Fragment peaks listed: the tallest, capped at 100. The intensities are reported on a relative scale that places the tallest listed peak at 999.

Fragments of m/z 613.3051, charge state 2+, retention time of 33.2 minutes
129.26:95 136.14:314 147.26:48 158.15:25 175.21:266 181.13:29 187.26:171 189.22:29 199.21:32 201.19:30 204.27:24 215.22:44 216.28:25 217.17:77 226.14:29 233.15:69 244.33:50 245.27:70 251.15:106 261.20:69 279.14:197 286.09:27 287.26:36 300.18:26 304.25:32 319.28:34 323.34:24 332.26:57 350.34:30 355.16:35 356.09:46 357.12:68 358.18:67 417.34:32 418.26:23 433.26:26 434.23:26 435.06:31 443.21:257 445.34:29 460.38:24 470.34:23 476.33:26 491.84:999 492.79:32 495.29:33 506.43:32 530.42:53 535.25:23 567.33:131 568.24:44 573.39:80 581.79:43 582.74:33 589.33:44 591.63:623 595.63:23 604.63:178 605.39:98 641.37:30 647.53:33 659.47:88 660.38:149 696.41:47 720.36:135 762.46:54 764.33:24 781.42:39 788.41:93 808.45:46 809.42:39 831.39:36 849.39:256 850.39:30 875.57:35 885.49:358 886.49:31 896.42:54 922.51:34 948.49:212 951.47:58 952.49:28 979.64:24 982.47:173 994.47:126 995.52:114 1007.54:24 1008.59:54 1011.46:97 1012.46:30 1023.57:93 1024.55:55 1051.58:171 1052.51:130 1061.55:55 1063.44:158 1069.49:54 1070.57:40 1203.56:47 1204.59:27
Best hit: TISQDEILER + a sodium ion in place of a proton (+21.982 Da) (site open)
P(correct): 0.40
Competing matches: none
Measured neutral mass: 1224.596 Da
Assigned peaks:
158.15  y1-NH3
175.21  y1
187.26  a2
215.22  b2
287.26  y2-NH3
304.25  y2
417.34  y3
530.42  y4
567.33  b5
568.24  b5 13C
604.63  prec-H2O^2+
641.37  y5-H2O
659.47  y5
696.41  b6
922.51  b8
994.47  y8-NH3
1011.46  y8
1012.46  y8 13C
1023.57  a9
1051.58  b9
1052.51  b9 13C

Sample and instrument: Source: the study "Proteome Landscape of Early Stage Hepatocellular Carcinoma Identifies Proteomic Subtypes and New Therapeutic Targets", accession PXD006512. The biological source of the sample is Homo sapiens. The protein sample was treated with trypsin for digestion. These are HCD spectra acquired on Orbitrap Fusion. Fragment m/z values are accurate only to about 0.5.